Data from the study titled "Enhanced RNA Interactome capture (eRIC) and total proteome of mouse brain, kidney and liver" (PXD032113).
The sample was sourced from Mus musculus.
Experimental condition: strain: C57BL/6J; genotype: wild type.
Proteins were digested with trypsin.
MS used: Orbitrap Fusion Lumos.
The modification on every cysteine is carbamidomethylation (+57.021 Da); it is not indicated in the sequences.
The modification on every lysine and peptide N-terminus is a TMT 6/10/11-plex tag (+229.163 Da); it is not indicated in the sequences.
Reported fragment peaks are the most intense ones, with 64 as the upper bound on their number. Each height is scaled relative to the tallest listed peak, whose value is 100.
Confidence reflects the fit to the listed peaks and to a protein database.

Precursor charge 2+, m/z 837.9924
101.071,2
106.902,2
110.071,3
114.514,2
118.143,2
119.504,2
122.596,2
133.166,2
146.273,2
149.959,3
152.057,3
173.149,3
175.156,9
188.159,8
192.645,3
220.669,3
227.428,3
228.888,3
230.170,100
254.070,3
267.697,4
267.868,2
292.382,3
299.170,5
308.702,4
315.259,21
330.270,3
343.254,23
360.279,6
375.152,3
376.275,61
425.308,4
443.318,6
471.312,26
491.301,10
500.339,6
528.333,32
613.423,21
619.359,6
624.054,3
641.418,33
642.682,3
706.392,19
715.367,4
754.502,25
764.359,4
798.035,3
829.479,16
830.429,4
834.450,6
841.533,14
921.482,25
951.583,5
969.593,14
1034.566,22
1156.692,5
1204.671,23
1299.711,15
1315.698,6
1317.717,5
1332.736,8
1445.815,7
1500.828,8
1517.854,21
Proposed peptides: {"LQGILSQSQDK": "99%"}
PTMs: only the fixed ones
Molecular formula: C67[13C]8H129N17[15N]2O23
Monoisotopic mass: 1673.9718 Da
Precursor mass error: -0.9 ppm
Explained intensity: 78%
From protein: Golgin subfamily A member 4 (Golga4, Q91VW5)
Taxon: Mus musculus
Neutral mass: 1673.970 Da
Labelled peaks:
101.071,2 Q immonium
106.902,2 none
110.071,3 none
114.514,2 none
118.143,2 none
119.504,2 none
122.596,2 none
133.166,2 none
146.273,2 none
149.959,3 none
152.057,3 none
173.149,3 none
175.156,9 none
188.159,8 none
192.645,3 none
220.669,3 none
227.428,3 none
228.888,3 none
230.170,100 tag ion
254.070,3 none
267.697,4 none
267.868,2 none
292.382,3 none
299.170,5 int. QGI
308.702,4 none
315.259,21 a1
330.270,3 none
343.254,23 b1
360.279,6 none
375.152,3 none
376.275,61 y1
425.308,4 none
443.318,6 a2
471.312,26 b2
491.301,10 y2
500.339,6 a3
528.333,32 b3
613.423,21 a4
619.359,6 y3
624.054,3 none
641.418,33 b4
642.682,3 none
706.392,19 y4
715.367,4 none
754.502,25 b5
764.359,4 none
798.035,3 none
829.479,16 precursor-NH3++
830.429,4 none
834.450,6 y5
841.533,14 b6
921.482,25 y6
951.583,5 b7-H2O
969.593,14 b7
1034.566,22 y7
1156.692,5 none
1204.671,23 y9
1299.711,15 b10
1315.698,6 y10-NH3
1317.717,5 none
1332.736,8 y10
1445.815,7 none
1500.828,8 none
1517.854,21 none